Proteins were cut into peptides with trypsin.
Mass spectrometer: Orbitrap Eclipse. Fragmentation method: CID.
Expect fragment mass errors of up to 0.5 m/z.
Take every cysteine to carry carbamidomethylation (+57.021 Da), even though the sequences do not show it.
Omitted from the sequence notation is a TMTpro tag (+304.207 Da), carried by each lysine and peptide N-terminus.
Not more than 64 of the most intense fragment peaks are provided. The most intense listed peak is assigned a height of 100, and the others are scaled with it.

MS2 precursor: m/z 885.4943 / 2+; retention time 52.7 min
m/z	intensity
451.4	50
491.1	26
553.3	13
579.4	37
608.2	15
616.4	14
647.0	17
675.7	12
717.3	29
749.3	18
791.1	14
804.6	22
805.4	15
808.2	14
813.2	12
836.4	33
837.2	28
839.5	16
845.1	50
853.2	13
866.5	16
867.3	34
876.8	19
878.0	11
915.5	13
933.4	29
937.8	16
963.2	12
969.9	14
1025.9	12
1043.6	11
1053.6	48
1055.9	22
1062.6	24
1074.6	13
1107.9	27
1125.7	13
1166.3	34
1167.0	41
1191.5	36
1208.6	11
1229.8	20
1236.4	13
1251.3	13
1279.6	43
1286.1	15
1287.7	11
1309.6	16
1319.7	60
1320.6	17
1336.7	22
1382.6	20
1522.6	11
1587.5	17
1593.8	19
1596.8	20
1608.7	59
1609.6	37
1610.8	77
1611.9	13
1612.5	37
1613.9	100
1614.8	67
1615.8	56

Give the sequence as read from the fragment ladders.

With a charge of 2+, the precursor at m/z 885.4943 amounts to 1768.974 Da as a neutral molecule.

y ions: C-terminus first, starting mass water plus a proton (19.018):
y1 451.4: +432.4 = K(+304.21)
y2 579.4: +128.0 = Q
y? 1053.6: +474.2 = a gap that this step does not resolve
y? 1166.3: +112.7 = L/I
y? 1279.6: +113.3 = L/I
Beyond the last y ion, up to the whole peptide (MH+): 490.4 = a mass that would fit W, or A + D, or E + G, or S + V, after taking off the terminal +304.21

b series, reading in from the N-terminus, initial value a proton (1.007):
b? 491.1: +490.1 = a mass that would fit W, or A + D, or E + G, or S + V, after taking off the terminal +304.21
b? 717.3: +226.2 = a mass that would fit E + P, or L/I + L/I
b? 804.6: +87.3 = S
b? 933.4: +128.8 = E
b? 1062.6: +129.2 = E
b? 1191.5: +128.9 = E
b? 1319.7: +128.2 = Q
Subtracting water and the last b ion from MH+: 432.3 = K(+304.21)

So far the sequence reads <490.1>LLSEEEQK, with masses in place of the unread parts. L = Leu or Ile.

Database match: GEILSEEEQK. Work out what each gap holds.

490.1: [+304.2071]-GE, 490.271 by calculation
Its calculated mass is 1768.970 Da, and the precursor gives 1768.974.

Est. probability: 99%
Annotation: 451.4 = y1 | 491.1 = b2 | 579.4 = y2 | 717.3 = b4 | 804.6 = b5 | 915.5 = b6-H2O | 933.4 = b6 | 1053.6 = y6 | 1062.6 = b7 | 1166.3 = y7 | 1191.5 = b8 | 1279.6 = y8 | 1319.7 = b9 | 1320.6 = b9 isotope